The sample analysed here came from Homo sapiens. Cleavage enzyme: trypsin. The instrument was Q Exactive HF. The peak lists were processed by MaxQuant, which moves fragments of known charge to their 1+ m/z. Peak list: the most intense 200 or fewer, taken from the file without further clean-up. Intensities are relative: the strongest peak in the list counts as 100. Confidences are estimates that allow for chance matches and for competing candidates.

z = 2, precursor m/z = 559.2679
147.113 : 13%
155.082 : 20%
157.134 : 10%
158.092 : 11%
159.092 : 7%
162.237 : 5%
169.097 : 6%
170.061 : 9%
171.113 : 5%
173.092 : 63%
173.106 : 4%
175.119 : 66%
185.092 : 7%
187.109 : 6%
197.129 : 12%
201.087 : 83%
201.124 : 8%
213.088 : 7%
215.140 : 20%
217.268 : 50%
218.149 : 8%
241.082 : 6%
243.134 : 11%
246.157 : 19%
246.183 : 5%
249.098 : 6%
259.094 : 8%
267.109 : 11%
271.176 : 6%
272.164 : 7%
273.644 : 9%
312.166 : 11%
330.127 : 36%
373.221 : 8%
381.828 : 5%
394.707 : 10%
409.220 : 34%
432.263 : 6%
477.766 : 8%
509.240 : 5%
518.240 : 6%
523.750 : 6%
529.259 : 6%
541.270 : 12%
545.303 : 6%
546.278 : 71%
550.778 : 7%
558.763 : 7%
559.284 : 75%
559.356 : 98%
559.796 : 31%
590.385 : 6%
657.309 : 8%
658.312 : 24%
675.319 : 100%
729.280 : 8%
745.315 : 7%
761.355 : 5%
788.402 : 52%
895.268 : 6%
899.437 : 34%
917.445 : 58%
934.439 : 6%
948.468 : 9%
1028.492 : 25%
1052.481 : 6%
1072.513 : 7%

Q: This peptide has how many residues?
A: It contains 9 residues.

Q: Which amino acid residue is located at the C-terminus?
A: Arginine [R].

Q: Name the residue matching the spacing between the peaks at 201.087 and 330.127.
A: With a residue mass of 129.043, glutamate (E) matches the gap of 129.040.

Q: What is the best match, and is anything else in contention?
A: AEEIEHYAR
Match confidence: confident, 99%

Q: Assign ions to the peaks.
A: 675.32 y5, 201.09 b2, 546.28 y4, 175.12 y1, 173.09 a2, 917.45 y7, 788.40 y6, 330.13 b3, 409.22 y3, 899.44 y7-18, 215.14 internal EI-28, 246.16 y2, 267.11 internal EH, 158.09 y1-17, 243.13 internal EI, 394.71 y6(2+), 273.64 y4(2+), 657.31 y5-18, 259.09 internal EE, 241.08 internal EE-18, 523.75 y8(2+), 249.10 internal EH-18

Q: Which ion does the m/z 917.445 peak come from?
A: The peak at m/z 917.445 is the ion y7, which here means the last 7 residues (EIEHYAR), charge 1+.